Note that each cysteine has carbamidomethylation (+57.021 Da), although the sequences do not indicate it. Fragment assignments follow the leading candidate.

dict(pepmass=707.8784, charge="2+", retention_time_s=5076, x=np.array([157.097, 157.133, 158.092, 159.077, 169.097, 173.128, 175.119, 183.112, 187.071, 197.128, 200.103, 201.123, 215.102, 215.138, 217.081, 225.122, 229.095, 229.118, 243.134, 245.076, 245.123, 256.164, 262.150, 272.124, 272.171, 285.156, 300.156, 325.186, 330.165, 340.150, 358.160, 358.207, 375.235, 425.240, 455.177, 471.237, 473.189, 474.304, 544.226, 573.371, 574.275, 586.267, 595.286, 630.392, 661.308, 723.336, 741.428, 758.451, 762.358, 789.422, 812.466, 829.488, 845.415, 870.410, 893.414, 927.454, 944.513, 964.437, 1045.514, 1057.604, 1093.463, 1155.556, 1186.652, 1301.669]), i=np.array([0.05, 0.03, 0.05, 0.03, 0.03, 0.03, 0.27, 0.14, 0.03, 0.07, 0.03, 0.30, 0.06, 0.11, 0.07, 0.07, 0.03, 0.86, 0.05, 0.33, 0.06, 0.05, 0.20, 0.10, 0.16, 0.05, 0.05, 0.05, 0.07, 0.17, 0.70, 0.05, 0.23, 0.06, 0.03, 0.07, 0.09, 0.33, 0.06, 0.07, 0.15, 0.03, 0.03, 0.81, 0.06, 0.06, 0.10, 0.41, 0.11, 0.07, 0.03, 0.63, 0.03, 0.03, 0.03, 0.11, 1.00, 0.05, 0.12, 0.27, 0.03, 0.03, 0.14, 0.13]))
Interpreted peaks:
m/z 175.119: y1 +R
m/z 262.150: y2 +S
m/z 375.235: y3 +L
m/z 474.304: y4 +V
m/z 573.371: y5 +V
m/z 630.392: y6 +G
m/z 758.451: y7 +Q
m/z 829.488: y8 +A
m/z 944.513: y9 +D
m/z 1057.604: y10 +L
m/z 1186.652: y11 +E
m/z 1301.669: y12 +D
m/z 229.118: b2 +LD
m/z 358.160: b3 +E
m/z 586.267: b5 +LD
m/z 158.092: y1-NH3
m/z 245.123: y2-NH3
m/z 358.207: y3-NH3
m/z 741.428: y7-NH3
m/z 812.466: y8-NH3
m/z 340.150: b3-H2O
m/z 201.123: a2
m/z 330.165: a3
m/z 157.097: internal GV
m/z 159.077: internal DA-CO
m/z 187.071: internal DA
m/z 200.103: internal AQ
m/z 215.138: internal EL-CO
m/z 217.081: internal DE-CO
m/z 225.122: internal EL-H2O
m/z 243.134: internal EL
m/z 245.076: internal DE
m/z 256.164: internal GVV
m/z 285.156: internal QGV
m/z 300.156: internal LDA
m/z 473.189: internal DELD
First choice: LDELDAQGVVLSR, firm
Chemical formula: C60H103N17O22
Precursor error: -2.9 ppm
Cleavages seen: 12 of 12
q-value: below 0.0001
From protein: LysM domain protein (SPO2336, Q5LQZ6)
Protein positions: 458-470
Protein's organism: Ruegeria pomeroyi
Likely co-fragmented peptide: HSLEQAGFGVEAMTSPAACR (3+), giving y5 574.275, b5 595.286, y6 661.308, y7 762.358, b8 870.410, y9 964.437

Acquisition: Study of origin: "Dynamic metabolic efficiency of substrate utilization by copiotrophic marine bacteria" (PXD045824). The study's record names Alteromonas macleodii and Ruegeria pomeroyi DSS-3. Experimental condition: strain: DSS-3; material: cells; medium: acetate. Digestion: trypsin. Note that the instrument was Orbitrap Fusion.